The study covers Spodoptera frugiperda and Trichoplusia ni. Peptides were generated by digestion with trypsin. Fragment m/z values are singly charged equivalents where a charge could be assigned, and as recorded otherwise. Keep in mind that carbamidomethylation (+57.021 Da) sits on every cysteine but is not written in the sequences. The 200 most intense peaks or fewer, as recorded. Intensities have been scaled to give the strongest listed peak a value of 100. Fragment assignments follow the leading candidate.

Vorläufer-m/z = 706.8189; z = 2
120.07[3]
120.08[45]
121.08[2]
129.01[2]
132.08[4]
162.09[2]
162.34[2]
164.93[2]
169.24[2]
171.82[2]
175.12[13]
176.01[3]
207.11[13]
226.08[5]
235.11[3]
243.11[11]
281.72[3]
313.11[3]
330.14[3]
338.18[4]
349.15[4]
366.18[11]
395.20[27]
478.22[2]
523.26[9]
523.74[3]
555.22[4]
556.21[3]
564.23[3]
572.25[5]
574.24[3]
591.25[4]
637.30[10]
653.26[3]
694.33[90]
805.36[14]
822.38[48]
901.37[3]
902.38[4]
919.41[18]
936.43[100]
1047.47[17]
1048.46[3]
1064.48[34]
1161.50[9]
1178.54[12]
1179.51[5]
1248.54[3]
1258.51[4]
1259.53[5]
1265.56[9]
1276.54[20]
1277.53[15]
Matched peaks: y1 +R 175.12; y2 +Y 338.18; y3 +G 395.20; y4 +Q 523.26; y5 +N 637.30; y6 +G 694.33; y7 +Q 822.38; y8 +N 936.43; y9 +Q 1064.48; y10 +N 1178.54; y11 +S 1265.56; b2 +FS 235.11; b3 +N 349.15; b5 +QN 591.25; y7-17 805.36; y8-17 919.41; y9-17 1047.47; y10-17 1161.50; y11-17 1248.54; a2 207.11; NQ internal 243.11; SNQ internal 330.14; immonium F 120.08; immonium F isotope 121.08
Best hit: FSNQNQGNQGYR
Confidence: 0.99
Modifications: none | Calculated mass: 1411.6229 Da | Mass error: +0.3 ppm | Bonds covered: 11 of 11 | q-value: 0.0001 | Precursor neutral mass: 1411.623 Da | Residues the ladder does not order: none